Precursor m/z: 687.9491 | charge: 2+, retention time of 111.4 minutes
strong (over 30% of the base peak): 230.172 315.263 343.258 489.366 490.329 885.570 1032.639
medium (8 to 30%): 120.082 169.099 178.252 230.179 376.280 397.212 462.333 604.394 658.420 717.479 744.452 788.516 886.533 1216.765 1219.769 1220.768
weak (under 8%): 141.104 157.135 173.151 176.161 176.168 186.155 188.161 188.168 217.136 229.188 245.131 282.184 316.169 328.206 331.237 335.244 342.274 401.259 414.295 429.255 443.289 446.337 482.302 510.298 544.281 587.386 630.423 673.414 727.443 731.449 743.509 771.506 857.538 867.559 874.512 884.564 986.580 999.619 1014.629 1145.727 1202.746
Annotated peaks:
376.280 → y1 +K(+229.16)
489.366 → y2 +L
604.394 → y3 +D
717.479 → y4 +I
788.516 → y5 +A
885.570 → y6 +P
443.289 → y6^2
1032.639 → y7 +F
343.258 → b1 +(+229.16)-L
490.329 → b2 +F
587.386 → b3 +P
658.420 → b4 +A
771.506 → b5 +I
886.533 → b6 +D
999.619 → b7 +L
867.559 → y6-H2O
1014.629 → y7-H2O
315.263 → a1
462.333 → a2
630.423 → a4
743.509 → a5
141.104 → internal-PA-CO
169.099 → internal-PA
217.136 → internal-FP-CO
245.131 → internal-FP
282.184 → internal-PAI
316.169 → internal-FPA
397.212 → internal-PAID
429.255 → internal-FPAI
510.298 → internal-PAIDL
120.082 → immonium F
230.172 → intact tag
Candidate sequences: {"(+229.16)-LFPAIDLK(+229.16)": "99%"}
PTMs: a TMT 6/10/11-plex tag on the N-terminus and a TMT 6/10/11-plex tag on K8
Chemical formula: C61[13C]8H113N11[15N]2O15
Mass error: +10.8 ppm
Explained intensity: 79%
Bond coverage: 7 of 7
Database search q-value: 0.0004
From protein: 1-(5-phosphoribosyl)-5-[(5-phosphoribosylamino)methylideneamino] imidazole-4-carboxamide isomerase (hisA, B8FP23)
Protein positions: 5-12
Species: Desulfitobacterium hafniense
Measured neutral mass: 1373.884 Da
Residues whose order the peaks leave open: none

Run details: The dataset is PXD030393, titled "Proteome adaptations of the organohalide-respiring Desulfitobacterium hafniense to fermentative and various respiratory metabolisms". The biological source of the sample is Desulfitobacterium hafniense DCB-2. Sample conditions: strain: DCB-2; material: cells; extract: OFF-Gel peptide fraction; fraction: 07. Proteolysis was carried out with trypsin. Precursors were fragmented using HCD; instrument: Orbitrap Fusion Lumos.